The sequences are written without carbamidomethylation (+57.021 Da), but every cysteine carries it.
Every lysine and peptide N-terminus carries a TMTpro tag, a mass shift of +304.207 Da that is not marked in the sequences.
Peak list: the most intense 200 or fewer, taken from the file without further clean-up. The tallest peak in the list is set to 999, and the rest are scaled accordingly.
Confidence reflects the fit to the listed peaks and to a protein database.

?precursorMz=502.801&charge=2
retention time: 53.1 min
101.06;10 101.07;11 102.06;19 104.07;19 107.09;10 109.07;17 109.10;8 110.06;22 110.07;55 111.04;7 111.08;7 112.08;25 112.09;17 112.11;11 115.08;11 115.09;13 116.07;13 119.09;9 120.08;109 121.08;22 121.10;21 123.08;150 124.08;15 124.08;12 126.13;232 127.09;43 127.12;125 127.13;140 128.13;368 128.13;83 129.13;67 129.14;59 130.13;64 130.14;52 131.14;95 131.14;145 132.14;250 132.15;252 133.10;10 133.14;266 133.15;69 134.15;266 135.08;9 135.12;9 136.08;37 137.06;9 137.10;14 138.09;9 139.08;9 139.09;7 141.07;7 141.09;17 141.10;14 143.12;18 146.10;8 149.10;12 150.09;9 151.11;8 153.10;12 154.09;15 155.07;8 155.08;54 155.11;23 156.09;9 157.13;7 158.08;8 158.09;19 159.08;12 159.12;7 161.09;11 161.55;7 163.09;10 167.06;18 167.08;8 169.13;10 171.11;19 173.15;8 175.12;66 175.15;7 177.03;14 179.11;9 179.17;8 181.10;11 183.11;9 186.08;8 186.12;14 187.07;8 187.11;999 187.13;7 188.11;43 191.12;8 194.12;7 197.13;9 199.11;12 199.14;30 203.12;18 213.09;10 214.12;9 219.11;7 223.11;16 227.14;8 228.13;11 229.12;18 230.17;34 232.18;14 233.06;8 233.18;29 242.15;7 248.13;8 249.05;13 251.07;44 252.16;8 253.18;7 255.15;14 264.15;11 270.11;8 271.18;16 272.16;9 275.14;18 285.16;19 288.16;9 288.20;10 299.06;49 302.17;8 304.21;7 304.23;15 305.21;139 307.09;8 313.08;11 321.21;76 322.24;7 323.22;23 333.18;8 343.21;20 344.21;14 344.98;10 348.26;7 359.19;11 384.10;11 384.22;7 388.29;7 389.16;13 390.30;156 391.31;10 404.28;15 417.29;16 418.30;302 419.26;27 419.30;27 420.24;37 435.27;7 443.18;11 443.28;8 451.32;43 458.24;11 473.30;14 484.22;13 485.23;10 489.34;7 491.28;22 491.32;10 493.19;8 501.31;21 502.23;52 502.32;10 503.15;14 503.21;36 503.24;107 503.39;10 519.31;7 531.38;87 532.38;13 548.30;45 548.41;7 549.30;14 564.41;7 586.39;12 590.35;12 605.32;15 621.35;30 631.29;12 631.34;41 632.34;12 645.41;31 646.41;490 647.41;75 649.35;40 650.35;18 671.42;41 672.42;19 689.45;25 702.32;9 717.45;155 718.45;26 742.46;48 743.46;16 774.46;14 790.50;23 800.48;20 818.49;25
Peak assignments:
y2	187.11
y3	288.16
y4	359.19
b1	418.30
b2	531.38
b3	646.41
b4	717.45
b5	818.49
b5-H2O	800.48
a1	390.30
a4	689.45
a5	790.50
internal DA-CO	159.08
internal TP-CO	171.11
internal TP-H2O	181.10
internal DA	187.07
internal TP	199.11
internal LD	229.12
whole tag	305.21
reporter ion	126.13
reporter ion	127.12
reporter ion	127.13
reporter ion	128.13
reporter ion	128.13
reporter ion	129.13
reporter ion	129.14
reporter ion	130.13
reporter ion	130.14
reporter ion	131.14
reporter ion	131.14
reporter ion	132.14
reporter ion	132.15
reporter ion	133.14
reporter ion	133.15
reporter ion	134.15
y2 isotope	188.11
a1 isotope	391.31
b1 isotope	419.30
b2 isotope	532.38
b3 isotope	647.41
b4 isotope	718.45
Rank 1: ILDATPA [moderate, 80%]; else another sequence or form [very low, 20%]

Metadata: Sample species: Homo sapiens. Conditions of this sample: strain: HEK293; material: cells; fraction: 8. Protease for the digest: trypsin. Note that the data were acquired on Q Exactive with HCD fragmentation.